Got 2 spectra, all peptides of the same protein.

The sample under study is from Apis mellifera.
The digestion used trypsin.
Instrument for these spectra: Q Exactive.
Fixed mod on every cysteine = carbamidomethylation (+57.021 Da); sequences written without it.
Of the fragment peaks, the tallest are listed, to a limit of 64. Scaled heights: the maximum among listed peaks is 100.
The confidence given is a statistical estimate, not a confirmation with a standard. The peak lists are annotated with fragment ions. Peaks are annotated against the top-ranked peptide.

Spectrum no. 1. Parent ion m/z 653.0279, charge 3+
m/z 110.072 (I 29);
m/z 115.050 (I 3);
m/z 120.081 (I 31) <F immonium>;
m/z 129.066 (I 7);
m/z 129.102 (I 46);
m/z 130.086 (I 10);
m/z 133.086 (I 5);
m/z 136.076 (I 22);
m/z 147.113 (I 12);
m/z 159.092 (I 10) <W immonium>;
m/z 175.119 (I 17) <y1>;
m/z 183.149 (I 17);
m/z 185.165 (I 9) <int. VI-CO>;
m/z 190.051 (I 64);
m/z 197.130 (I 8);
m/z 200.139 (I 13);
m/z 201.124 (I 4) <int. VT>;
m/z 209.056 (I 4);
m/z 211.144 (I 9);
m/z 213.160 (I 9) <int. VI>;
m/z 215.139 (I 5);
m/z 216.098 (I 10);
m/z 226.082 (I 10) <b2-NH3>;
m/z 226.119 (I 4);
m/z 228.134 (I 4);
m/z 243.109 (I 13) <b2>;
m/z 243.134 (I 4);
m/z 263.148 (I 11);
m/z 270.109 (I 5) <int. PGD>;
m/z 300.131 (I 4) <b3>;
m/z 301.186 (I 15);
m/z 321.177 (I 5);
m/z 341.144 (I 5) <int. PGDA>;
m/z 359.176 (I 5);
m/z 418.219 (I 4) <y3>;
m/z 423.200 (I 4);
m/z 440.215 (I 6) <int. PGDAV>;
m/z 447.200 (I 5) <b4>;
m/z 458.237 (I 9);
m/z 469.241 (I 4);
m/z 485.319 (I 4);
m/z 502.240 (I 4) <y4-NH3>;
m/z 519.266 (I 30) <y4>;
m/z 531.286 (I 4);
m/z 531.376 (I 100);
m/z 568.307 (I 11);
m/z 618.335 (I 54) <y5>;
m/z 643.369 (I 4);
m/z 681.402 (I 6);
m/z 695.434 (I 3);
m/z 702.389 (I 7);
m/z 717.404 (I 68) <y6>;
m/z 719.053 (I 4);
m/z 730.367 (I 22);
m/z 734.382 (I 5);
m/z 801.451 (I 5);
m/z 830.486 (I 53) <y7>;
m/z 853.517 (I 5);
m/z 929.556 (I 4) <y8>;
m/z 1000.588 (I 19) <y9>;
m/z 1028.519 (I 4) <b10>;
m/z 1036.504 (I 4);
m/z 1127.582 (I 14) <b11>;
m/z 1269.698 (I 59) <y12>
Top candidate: NQGFIKPGDAVIVVTGWR, probability 0.99

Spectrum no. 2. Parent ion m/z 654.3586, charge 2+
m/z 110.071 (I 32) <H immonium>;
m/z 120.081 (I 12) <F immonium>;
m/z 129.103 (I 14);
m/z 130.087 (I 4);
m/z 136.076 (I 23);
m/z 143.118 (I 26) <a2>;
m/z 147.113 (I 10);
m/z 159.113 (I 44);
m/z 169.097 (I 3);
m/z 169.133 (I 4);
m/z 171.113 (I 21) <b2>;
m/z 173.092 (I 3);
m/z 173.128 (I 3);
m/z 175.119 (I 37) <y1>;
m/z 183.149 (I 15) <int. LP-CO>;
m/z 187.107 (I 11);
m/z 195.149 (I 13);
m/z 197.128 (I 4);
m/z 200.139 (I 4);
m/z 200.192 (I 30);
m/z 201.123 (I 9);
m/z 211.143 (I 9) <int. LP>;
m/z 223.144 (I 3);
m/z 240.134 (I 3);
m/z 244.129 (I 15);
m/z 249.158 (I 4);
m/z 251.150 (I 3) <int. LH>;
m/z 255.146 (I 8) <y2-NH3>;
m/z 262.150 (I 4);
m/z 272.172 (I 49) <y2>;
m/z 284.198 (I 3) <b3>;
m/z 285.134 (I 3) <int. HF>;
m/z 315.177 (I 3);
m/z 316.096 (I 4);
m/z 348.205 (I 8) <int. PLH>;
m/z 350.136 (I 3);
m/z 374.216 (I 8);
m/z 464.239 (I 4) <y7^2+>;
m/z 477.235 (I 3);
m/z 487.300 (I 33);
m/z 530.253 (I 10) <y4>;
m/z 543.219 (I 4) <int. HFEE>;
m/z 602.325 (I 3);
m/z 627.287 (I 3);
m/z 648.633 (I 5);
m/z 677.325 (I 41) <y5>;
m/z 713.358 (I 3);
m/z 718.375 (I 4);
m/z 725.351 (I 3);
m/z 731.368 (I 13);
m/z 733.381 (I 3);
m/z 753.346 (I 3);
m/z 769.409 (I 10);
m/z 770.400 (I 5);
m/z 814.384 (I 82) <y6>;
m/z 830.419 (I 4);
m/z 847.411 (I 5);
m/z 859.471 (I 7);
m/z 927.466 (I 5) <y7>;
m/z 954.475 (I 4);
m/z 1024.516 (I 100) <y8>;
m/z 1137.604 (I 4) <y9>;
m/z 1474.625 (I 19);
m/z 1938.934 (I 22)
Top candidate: GILPLHFEEPR, probability 0.99

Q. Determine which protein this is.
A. Pyruvate kinase (LOC552007, A0A7M7LRZ9).

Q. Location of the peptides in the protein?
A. GILPLHFEEPR (511-521), NQGFIKPGDAVIVVTGWR (542-559).

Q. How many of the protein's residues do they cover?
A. Of the 574 residues in the protein, the peptides cover 29, or 5%.